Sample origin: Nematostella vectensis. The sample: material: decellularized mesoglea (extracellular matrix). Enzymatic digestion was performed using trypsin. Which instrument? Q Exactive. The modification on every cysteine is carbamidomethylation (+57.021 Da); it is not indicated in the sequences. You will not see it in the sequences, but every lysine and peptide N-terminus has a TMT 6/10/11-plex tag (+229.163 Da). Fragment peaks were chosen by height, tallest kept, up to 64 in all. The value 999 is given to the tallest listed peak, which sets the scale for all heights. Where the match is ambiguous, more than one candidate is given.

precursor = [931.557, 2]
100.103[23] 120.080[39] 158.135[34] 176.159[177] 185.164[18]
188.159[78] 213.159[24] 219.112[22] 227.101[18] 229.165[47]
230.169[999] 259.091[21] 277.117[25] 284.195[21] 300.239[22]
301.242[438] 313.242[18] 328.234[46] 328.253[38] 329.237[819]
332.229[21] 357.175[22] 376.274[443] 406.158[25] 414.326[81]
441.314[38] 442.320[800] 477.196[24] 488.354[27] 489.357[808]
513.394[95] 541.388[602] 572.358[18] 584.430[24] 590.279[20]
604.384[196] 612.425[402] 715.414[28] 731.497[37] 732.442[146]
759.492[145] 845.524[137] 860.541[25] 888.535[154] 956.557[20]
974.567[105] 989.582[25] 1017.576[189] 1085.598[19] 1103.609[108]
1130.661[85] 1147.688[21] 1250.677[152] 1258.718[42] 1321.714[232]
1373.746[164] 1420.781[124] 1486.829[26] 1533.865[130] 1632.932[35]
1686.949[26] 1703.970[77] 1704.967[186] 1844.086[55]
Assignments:
376.274 → y1 +K
489.357 → y2 +L
604.384 → y3 +D
732.442 → y4 +Q
845.524 → y5 +L
974.567 → y6 +E
1103.609 → y7 +E
1250.677 → y8 +F
1321.714 → y9 +A
1420.781 → y10 +V
1533.865 → y11 +L
329.237 → b1 +V
442.320 → b2 +L
541.388 → b3 +V
612.425 → b4 +A
759.492 → b5 +F
888.535 → b6 +E
1017.576 → b7 +E
1130.661 → b8 +L
1258.718 → b9 +Q
1373.746 → b10 +D
1486.829 → b11 +L
715.414 → y4-17
956.557 → y6-18
1085.598 → y7-18
301.242 → a1
414.326 → a2
513.394 → a3
584.430 → a4
731.497 → a5
860.541 → a6
989.582 → a7
185.164 → int. LV-28
213.159 → int. LV
219.112 → int. AF
259.091 → int. EE
277.117 → int. FE
284.195 → int. LVA
357.175 → int. LQD
406.158 → int. FEE
477.196 → int. AFEE
120.080 → imm(F)
230.169 → intact tag
Interpretation: VLVAFEELQDLK, probability 0.99
Mods: only the fixed ones
Formula: C81[13C]8H146N16[15N]2O24
Monoisotopic mass: 1861.0966 Da
Cleavages seen: 11 of 11
From protein: Dynein heavy chain, cytoplasmic (NEMVEDRAFT_v1g241316, A7RXA1)
Residues whose order the peaks leave open: none